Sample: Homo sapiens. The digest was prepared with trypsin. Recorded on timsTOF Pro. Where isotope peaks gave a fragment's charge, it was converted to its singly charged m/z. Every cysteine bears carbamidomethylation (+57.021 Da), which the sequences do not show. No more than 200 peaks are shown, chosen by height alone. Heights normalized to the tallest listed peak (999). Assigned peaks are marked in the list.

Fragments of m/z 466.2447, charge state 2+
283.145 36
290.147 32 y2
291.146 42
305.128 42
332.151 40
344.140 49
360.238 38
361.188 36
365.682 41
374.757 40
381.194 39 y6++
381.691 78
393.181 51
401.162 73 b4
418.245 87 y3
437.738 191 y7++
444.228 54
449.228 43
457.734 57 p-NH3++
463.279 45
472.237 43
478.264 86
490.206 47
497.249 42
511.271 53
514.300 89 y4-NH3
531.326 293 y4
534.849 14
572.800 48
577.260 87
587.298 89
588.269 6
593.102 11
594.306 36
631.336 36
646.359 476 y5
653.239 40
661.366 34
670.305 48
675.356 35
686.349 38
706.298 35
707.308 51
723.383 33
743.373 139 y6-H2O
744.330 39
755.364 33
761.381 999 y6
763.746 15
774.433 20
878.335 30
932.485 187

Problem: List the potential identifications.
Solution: GLDDIKDR [99%]

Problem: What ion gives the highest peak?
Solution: m/z 761.381, ion y6, the last 6 residues (DDIKDR), charge 1+.